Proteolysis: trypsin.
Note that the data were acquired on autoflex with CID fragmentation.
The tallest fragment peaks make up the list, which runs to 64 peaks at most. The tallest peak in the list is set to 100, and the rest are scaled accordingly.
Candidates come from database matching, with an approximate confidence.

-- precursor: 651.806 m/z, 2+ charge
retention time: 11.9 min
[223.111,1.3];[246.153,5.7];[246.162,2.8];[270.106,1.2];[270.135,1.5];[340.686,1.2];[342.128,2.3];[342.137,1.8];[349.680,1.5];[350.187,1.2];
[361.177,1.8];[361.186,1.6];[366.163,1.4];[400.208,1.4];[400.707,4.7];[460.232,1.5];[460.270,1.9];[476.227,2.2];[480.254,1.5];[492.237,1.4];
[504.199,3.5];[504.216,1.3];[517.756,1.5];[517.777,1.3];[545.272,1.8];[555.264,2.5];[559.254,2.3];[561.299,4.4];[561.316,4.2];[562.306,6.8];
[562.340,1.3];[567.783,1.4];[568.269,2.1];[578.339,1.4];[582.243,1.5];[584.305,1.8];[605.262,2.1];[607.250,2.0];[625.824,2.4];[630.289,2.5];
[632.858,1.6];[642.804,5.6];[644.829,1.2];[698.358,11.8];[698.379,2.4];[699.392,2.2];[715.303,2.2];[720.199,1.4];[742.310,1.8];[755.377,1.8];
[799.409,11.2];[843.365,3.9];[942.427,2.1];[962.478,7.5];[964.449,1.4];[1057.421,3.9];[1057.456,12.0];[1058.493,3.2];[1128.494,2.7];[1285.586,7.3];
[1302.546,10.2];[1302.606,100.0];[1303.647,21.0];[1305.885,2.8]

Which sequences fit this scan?
* (pyro)-QGTAYTHTVDAR	very strong

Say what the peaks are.
246.15 y2, 270.11 b3, 349.68 y6(2+), 361.19 y3, 400.21 y7(2+), 504.22 b5, 561.30 y5, 567.78 y10(2+), 605.26 b6, 642.80 parent-H2O(2+), 698.36 y6, 742.31 b7, 799.41 y7, 843.37 b8, 942.43 b9, 962.48 y8, 1057.46 b10, 1128.49 b11, 1302.61 parent

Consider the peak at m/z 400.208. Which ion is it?
m/z: 400.208 | Ion: y7(2+) | Description: the last 7 residues (THTVDAR), charge 2+

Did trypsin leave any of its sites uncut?
No missed cleavages.